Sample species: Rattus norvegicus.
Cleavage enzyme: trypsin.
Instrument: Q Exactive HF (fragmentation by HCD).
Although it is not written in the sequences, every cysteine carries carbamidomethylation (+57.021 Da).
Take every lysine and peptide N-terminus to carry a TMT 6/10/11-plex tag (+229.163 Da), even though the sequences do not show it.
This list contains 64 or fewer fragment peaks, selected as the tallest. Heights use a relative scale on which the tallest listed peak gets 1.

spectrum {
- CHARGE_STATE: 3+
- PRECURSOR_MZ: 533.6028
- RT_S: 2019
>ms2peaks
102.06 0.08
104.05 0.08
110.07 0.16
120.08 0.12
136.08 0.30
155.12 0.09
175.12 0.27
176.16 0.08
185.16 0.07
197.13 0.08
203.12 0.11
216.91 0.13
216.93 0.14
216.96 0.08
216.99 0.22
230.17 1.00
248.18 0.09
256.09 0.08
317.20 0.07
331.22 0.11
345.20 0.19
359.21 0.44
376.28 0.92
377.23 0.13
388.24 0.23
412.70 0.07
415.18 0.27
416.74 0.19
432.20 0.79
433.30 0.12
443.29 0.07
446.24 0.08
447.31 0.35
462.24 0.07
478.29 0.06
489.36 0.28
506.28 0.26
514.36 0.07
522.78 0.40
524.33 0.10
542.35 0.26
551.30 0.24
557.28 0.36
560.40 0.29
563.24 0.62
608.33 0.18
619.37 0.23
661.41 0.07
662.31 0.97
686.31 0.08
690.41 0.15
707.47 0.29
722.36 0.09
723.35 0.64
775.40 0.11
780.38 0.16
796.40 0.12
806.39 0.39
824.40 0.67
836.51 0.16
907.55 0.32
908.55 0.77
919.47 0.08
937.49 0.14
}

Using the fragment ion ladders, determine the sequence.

Taking the precursor at m/z 533.6028 with its charge of 3+, we get a neutral mass of 1597.787 Da.

y ladder as read from the C-terminus, with water plus a proton (19.018) as the base:
y1 175.12: +156.10 = R
y3 432.20: +257.08 = possibly C(+57.02) + P (order not shown)
y4 563.24: +131.04 = M
y5 662.31: +99.07 = V
y6 775.40: +113.09 = L/I
Beyond the last y ion, up to the whole peptide (MH+): 823.39 = residues not identified by this step

The b series goes from the N-terminus, and its starting value is a proton (1.007):
b1 317.20: +316.19 = S with the terminal +229.16
b2 388.24: +71.04 = A
b3 551.30: +163.06 = Y
b4 608.33: +57.03 = G
b5 723.35: +115.02 = D
b6 824.40: +101.05 = T
b7 937.49: +113.09 = L/I

These steps get as far as SAYGDTLVM<257.08>R, leaving the gaps open. Each L may be isoleucine.

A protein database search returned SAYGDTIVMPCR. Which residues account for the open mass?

The gap of 257.08 is PC[Carbamidomethyl], calculated 257.083.
The whole peptide comes to 1597.780 Da, against 1597.787 measured.

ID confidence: secure, 99%
What each peak is: 230.17 (tag ion), 662.31 (y5+), 432.20 (y3+), 824.40 (b6+), 723.35 (b5+), 563.24 (y4+), 806.39 (b6-H2O+), 136.08 (Imm-Y), 175.12 (y1+), 415.18 (y3-NH3+), 551.30 (b3+), 388.24 (b2+), 608.33 (b4+), 937.49 (b7+), 796.40 (a6+), 775.40 (y6+), 104.05 (Imm-M), 919.47 (b7-H2O+), 317.20 (b1+)